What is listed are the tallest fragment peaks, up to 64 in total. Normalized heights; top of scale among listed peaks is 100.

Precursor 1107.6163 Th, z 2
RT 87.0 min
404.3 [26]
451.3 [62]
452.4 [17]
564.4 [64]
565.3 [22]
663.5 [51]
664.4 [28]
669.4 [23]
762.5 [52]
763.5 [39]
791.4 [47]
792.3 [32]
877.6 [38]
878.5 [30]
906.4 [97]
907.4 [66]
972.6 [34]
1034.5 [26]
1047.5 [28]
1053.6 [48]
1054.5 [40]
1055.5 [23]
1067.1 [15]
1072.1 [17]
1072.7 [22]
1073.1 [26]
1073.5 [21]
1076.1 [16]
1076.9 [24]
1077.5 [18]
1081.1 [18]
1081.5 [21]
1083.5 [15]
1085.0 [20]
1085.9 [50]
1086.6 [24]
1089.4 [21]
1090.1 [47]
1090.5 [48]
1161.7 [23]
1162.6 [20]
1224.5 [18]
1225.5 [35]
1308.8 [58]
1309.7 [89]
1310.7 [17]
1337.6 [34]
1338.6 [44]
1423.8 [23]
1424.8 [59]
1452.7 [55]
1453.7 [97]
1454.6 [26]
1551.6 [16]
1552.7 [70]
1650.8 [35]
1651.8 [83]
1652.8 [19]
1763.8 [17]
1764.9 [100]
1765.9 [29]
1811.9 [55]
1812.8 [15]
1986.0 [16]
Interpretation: [TMTpro]-VGSQDDFGNIDVVLK[TMTpro]
Conf.: 0.99
Calculated monoisotopic mass: 2213.2189 Da
Error: -0.4 ppm
Explained intensity: 41%
Cleavages seen: 10 of 14
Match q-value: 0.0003
Organism: Streptomyces formicae
Residues the ladder does not order: G2-D5, G8-N9
Assigned peaks:
404.3 [26] <b1>
451.3 [62] <y1>
452.4 [17] <y1 isotope>
564.4 [64] <y2>
565.3 [22] <y2 isotope>
663.5 [51] <y3>
664.4 [28] <y3 isotope>
669.4 [23] <unassigned>
762.5 [52] <y4>
763.5 [39] <unassigned>
791.4 [47] <b5>
792.3 [32] <unassigned>
877.6 [38] <y5>
878.5 [30] <unassigned>
906.4 [97] <b6>
907.4 [66] <b6 isotope>
972.6 [34] <unassigned>
1034.5 [26] <unassigned>
1047.5 [28] <unassigned>
1053.6 [48] <b7>
1054.5 [40] <b7 isotope>
1055.5 [23] <unassigned>
1067.1 [15] <unassigned>
1072.1 [17] <unassigned>
1072.7 [22] <unassigned>
1073.1 [26] <unassigned>
1073.5 [21] <unassigned>
1076.1 [16] <unassigned>
1076.9 [24] <unassigned>
1077.5 [18] <unassigned>
1081.1 [18] <unassigned>
1081.5 [21] <unassigned>
1083.5 [15] <unassigned>
1085.0 [20] <unassigned>
1085.9 [50] <unassigned>
1086.6 [24] <y7-H2O>
1089.4 [21] <unassigned>
1090.1 [47] <unassigned>
1090.5 [48] <unassigned>
1161.7 [23] <y8>
1162.6 [20] <y8 isotope>
1224.5 [18] <b9>
1225.5 [35] <unassigned>
1308.8 [58] <y9>
1309.7 [89] <unassigned>
1310.7 [17] <unassigned>
1337.6 [34] <b10>
1338.6 [44] <unassigned>
1423.8 [23] <y10>
1424.8 [59] <unassigned>
1452.7 [55] <b11>
1453.7 [97] <unassigned>
1454.6 [26] <unassigned>
1551.6 [16] <unassigned>
1552.7 [70] <unassigned>
1650.8 [35] <b13>
1651.8 [83] <unassigned>
1652.8 [19] <unassigned>
1763.8 [17] <b14>
1764.9 [100] <unassigned>
1765.9 [29] <unassigned>
1811.9 [55] <unassigned>
1812.8 [15] <unassigned>
1986.0 [16] <unassigned>

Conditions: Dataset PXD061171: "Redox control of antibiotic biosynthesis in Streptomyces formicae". The material is from Streptomyces formicae. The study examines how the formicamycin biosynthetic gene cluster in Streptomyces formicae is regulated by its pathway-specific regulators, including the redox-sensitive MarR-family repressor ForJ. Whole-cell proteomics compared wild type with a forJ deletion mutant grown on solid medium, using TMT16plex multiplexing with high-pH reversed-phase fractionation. Experimental condition: material: whole-cell biomass; medium: SFM agar; time: 5 days growth. Proteins were digested with trypsin. MS2 spectra: CID, acquired on Orbitrap Eclipse. Fragment tolerance: 0.5 m/z.